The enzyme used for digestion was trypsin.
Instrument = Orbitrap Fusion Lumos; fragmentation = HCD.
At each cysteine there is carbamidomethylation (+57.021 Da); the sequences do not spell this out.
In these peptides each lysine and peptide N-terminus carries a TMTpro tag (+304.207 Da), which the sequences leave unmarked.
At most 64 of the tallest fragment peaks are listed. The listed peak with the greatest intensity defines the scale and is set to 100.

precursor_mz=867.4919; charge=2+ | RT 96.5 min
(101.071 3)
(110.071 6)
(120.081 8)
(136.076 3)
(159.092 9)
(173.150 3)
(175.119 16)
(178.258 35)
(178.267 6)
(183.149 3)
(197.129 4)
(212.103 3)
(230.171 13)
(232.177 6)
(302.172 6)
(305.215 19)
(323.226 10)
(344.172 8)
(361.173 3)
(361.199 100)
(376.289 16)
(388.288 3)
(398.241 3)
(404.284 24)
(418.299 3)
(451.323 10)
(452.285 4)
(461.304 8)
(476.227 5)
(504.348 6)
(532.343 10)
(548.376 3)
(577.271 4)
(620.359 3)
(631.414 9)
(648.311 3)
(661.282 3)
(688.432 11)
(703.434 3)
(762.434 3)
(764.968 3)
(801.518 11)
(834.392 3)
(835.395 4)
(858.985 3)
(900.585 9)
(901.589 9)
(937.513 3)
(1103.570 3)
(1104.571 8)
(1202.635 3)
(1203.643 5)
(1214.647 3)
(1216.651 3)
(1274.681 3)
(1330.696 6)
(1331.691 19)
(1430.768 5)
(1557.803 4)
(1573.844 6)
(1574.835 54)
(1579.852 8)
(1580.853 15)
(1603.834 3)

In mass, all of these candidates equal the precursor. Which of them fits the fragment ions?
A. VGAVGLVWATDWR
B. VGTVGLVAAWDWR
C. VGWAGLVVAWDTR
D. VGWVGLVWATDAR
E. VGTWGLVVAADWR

A, namely VGAVGLVWATDWR. The b and y ion matches total 16 for A, 6 for B, 6 for C, 4 for D and 6 for E.

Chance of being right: 99%
Fragment matches:
- immonium W, 159.092
- y1, 175.119
- tag ion, 305.215
- y2-NH3, 344.172
- y2, 361.199
- a1, 376.289
- b1, 404.284
- b2, 461.304
- y3, 476.227
- a3, 504.348
- b3, 532.343
- y4, 577.271
- b4, 631.414
- y5, 648.311
- b5, 688.432
- b6, 801.518
- y6, 834.392
- b7, 900.585
- b7 M+1, 901.589
- y9, 1103.570
- y10, 1202.635
- y12, 1330.696